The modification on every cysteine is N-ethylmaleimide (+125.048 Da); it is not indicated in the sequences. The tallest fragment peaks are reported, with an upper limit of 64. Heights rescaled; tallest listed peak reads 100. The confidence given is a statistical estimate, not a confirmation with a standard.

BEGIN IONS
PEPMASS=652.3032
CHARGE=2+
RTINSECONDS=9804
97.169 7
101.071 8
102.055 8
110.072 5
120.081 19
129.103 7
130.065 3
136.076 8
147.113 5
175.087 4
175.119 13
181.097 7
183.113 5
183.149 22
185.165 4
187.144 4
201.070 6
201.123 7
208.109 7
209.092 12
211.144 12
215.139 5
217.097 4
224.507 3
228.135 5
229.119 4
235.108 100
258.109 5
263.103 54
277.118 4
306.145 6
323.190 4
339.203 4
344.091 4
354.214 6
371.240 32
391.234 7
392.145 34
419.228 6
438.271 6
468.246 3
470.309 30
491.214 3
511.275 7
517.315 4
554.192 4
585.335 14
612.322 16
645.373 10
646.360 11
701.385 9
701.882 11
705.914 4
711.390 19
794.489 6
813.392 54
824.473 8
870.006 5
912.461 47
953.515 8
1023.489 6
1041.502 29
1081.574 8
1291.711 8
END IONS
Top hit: DFEVCDVPVR [very strong]
PTMs: only the fixed ones
Elemental formula: C57H86N14O19S
Monoisotopic mass: 1302.5914 Da
Precursor mass error: +0.3 ppm
Share of listed intensity explained: 59%
Bond coverage: 7 of 9
From protein: Coatomer subunit beta' (beta'COP, O62621)
Protein's organism: Drosophila melanogaster
Measured neutral mass: 1302.592 Da
Marked peaks:
102.055,Imm-E
120.081,Imm-F
175.119,y1
201.123,internal-EV-CO
229.119,internal-EV
235.108,a2
263.103,b2
277.118,internal-FE
344.091,internal-CD
354.214,y3-NH3
371.240,y3
392.145,b3
470.309,y4
491.214,b4
585.335,y5
813.392,y6
912.461,y7
1023.489,y8-H2O
1041.502,y8

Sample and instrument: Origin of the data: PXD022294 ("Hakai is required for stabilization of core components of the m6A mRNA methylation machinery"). Species of origin: Drosophila melanogaster. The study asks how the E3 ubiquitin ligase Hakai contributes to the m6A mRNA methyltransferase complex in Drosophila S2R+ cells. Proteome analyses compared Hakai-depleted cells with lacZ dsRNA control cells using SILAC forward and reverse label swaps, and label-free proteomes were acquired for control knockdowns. Recorded for this sample: strain: S2R+; material: cells; genotype: control knockdown (lacZ dsRNA). Digestion of the proteins employed trypsin. Fragment spectra were generated by HCD and measured on Q Exactive Plus.